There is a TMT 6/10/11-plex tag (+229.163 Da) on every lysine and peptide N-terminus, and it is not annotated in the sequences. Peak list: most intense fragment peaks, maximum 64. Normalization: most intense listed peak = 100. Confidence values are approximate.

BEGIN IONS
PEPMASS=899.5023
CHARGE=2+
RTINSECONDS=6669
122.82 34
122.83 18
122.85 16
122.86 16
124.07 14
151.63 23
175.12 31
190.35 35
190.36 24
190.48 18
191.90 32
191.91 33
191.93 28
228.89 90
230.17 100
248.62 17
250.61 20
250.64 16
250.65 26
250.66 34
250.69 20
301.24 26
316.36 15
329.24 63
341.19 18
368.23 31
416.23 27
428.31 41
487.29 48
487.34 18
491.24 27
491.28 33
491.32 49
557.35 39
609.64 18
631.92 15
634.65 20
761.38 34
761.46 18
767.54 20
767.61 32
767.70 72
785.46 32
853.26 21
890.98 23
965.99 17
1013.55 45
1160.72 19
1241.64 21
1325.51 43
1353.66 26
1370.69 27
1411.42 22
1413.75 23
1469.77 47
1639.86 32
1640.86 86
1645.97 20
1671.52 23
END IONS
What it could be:
- VVEIDDLQSGQPLR	0.90
Calculated mass: 1796.9835 Da; Precursor mass error: +3.6 ppm; Explained intensity: 31%; Cleavages seen: 6 of 13; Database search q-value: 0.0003; Source protein: CBS domain-containing protein (BWR10_12160, A0A0E3CM08); Location: 203-216; Organism: Lacticaseibacillus rhamnosus
Labelled peaks: {"230.17": "cleaved tag", "329.24": "b1+", "1469.77": "y13+", "1013.55": "y9+", "428.31": "b2+", "557.35": "b3+", "785.46": "b5+", "368.23": "y3-NH3+", "175.12": "y1+", "1370.69": "y12+", "1353.66": "y12-NH3+", "301.24": "a1+", "890.98": "precursor-NH3++", "1413.75": "b11+", "1241.64": "y11+"}

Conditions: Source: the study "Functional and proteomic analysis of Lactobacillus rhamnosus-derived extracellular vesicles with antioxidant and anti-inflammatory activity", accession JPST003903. Material from Lacticaseibacillus rhamnosus was analysed. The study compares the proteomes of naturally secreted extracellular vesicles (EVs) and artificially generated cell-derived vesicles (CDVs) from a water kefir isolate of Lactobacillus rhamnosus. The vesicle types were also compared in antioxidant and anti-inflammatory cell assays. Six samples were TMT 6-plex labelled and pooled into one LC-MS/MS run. Sample details: strain: BS-Pro-8 (KCTC 15876BP); material: bacterial vesicles (extracellular vesicles and cell-derived vesicles, pooled); method: TMT 6-plex, nano-LC C18, Orbitrap Exploris 480; tmt channels: extracellular vesicles and cell-derived vesicles. The protease used was trypsin. Frag. method: HCD.